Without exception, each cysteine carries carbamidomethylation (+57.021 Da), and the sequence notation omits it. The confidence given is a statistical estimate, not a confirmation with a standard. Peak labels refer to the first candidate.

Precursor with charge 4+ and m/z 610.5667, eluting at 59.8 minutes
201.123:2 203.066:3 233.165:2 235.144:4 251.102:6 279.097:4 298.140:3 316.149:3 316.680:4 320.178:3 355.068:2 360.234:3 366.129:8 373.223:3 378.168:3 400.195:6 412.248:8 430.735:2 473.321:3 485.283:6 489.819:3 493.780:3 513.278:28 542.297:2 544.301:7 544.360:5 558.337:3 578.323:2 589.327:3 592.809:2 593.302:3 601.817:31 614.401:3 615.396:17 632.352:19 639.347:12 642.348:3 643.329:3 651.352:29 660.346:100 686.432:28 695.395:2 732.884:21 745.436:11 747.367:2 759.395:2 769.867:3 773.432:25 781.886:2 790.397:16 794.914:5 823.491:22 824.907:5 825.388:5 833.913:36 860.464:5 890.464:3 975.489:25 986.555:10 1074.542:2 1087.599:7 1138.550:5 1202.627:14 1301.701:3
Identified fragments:
360.234	y3 +RGK
473.321	y4 +L
544.360	y5 +A
615.396	y6 +A
686.432	y7 +A
823.491	y8 +H
412.248	y8^2+
986.555	y9 +Y
493.780	y9^2+
1087.599	y10 +T
544.301	y10^2+
1202.627	y11 +D
601.817	y11^2+
1301.701	y12 +V
651.352	y12^2+
732.884	y13^2+ +Y
790.397	y14^2+ +D
833.913	y15^2+ +S
400.195	b3 +NRE
513.278	b4 +L
660.346	b5 +F
773.432	b6 +I
860.464	b7 +S
430.735	b7^2+
975.489	b8 +D
1138.550	b9 +Y
592.809	y11-H2O^2+
593.302	y11-NH3^2+
781.886	y14-NH3^2+
824.907	y15-H2O^2+
485.283	a4
632.352	a5
745.436	a6
201.123	int(IS)
203.066	int(SD)
251.102	int(DY-CO)
279.097	int(DY)
298.140	int(ISD-H2O)
316.149	int(ISD)
366.129	int(SDY)
378.168	int(DYV)
Potential peptides:
1. NRELFISDYVDTYHAAALRGK | 0.99
Chemical formula: C109H167N31O33
Theoretical neutral mass: 2438.2343 Da
Precursor error: +1.4 ppm
Backbone bonds with an ion: 16 of 20
Organism: Homo sapiens

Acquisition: organism=Homo sapiens. Recorded for this sample: strain: U2OS; treatment: hydroxyurea; time: 24 h; extract: His10-SUMO-2 conjugate purification (denaturing). Digestion was done with trypsin. Tandem mass spectra were obtained by HCD.